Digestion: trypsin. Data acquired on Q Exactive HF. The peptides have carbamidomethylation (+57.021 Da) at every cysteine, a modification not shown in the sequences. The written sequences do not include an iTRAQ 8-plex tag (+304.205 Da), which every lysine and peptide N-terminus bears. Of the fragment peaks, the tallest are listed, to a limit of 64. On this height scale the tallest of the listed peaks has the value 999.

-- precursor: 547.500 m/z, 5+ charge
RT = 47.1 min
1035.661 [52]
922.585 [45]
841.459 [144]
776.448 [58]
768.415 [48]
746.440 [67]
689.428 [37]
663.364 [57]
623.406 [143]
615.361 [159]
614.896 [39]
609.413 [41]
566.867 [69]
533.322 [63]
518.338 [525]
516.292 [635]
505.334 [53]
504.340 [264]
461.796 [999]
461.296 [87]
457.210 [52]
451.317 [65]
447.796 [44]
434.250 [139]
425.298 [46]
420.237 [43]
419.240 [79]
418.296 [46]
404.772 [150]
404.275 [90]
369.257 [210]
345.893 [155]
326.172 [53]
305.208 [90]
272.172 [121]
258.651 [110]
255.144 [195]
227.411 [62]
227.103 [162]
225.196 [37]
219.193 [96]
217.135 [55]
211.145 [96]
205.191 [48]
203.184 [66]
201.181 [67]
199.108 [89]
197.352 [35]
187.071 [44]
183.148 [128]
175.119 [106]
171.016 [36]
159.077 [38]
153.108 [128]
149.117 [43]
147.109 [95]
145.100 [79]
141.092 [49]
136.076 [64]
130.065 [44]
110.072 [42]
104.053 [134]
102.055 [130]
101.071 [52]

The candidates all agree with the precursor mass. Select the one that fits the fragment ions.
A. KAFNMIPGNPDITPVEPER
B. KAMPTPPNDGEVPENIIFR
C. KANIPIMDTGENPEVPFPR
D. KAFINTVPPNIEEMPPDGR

Answer C: KANIPIMDTGENPEVPFPR.

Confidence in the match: 99%
Ions assigned: [(102.055, "E immonium"), (104.053, "M immonium"), (159.077, "internal TG"), (175.119, "y1"), (183.148, "internal IP-CO"), (187.071, "internal GE"), (199.108, "internal PE-CO"), (211.145, "internal IP"), (227.103, "internal PE"), (255.144, "y2-NH3"), (258.651, "y4²⁺"), (272.172, "y2"), (326.172, "internal PEV"), (369.257, "b1²⁺"), (404.772, "b2²⁺"), (419.240, "y3"), (457.210, "internal PIMD"), (461.796, "b3²⁺"), (516.292, "y4"), (518.338, "b4²⁺"), (566.867, "b5²⁺"), (614.896, "b6-NH3²⁺"), (615.361, "y5"), (623.406, "b6²⁺"), (746.440, "b8²⁺"), (841.459, "y7"), (922.585, "b3"), (1035.661, "b4")]